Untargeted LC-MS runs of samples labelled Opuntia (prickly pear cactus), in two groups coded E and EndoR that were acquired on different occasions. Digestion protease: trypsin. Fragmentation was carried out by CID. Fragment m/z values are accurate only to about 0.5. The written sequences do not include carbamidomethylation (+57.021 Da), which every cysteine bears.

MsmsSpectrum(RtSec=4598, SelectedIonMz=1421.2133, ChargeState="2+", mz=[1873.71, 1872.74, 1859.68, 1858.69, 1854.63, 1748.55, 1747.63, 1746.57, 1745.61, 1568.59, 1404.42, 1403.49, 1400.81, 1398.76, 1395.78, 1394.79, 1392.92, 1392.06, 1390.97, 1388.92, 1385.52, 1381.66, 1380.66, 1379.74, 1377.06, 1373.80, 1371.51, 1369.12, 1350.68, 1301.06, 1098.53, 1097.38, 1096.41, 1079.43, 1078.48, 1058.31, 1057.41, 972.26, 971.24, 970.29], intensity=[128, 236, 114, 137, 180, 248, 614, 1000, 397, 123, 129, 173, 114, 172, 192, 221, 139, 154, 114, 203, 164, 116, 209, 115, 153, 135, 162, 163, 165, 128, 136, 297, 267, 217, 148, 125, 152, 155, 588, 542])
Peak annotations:
mz,ion
970.29,y9
1057.41,y10 +S
1745.61,y16
1858.69,y17 +I
1096.41,b10
1078.48,b10-H2O
1079.43,b10-NH3
1058.31,y10 iso1
1859.68,y17 iso1
Potential peptides:
1. IQTPTDDIVIPYDVLTSPPDDAAQTR (low, 60%)
Measured neutral mass: 2840.412 Da